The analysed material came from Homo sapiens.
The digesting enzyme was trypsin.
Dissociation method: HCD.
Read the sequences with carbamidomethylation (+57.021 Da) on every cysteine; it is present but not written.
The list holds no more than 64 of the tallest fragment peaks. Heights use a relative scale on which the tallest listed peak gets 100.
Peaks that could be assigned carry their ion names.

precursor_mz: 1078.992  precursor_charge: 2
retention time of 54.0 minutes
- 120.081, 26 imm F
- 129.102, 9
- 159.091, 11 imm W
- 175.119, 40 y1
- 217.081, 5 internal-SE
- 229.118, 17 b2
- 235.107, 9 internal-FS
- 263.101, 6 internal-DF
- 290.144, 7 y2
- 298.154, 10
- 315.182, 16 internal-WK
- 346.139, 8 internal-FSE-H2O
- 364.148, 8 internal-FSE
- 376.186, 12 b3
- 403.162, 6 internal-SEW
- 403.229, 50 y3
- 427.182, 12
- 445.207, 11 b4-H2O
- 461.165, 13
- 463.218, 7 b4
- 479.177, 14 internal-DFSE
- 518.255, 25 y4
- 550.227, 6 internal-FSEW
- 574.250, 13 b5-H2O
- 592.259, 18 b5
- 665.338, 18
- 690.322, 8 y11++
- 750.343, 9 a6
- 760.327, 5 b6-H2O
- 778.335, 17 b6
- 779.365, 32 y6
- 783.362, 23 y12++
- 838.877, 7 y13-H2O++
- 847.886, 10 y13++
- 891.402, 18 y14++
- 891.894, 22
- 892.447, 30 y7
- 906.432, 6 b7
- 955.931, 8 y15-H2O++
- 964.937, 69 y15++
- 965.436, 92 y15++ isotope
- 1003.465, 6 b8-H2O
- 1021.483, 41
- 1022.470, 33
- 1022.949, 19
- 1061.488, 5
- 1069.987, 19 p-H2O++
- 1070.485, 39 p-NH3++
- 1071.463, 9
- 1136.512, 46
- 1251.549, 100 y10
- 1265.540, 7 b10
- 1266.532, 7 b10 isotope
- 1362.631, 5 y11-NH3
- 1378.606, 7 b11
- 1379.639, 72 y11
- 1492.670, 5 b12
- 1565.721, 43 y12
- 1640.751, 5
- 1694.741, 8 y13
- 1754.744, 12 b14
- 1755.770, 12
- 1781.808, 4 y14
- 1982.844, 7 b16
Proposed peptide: IDFSEWKDDELNFDLDR
Estimated probability: 0.99
Modified residues: none
Elemental formula: C96H137N23O34
Calculated mass: 2155.9698 Da
Explained intensity: 80%
From protein: E3 ubiquitin-protein ligase MGRN1 (MGRN1, O60291)
Protein positions: 178-194
Residues the ladder does not order: I1-D2, D8-E10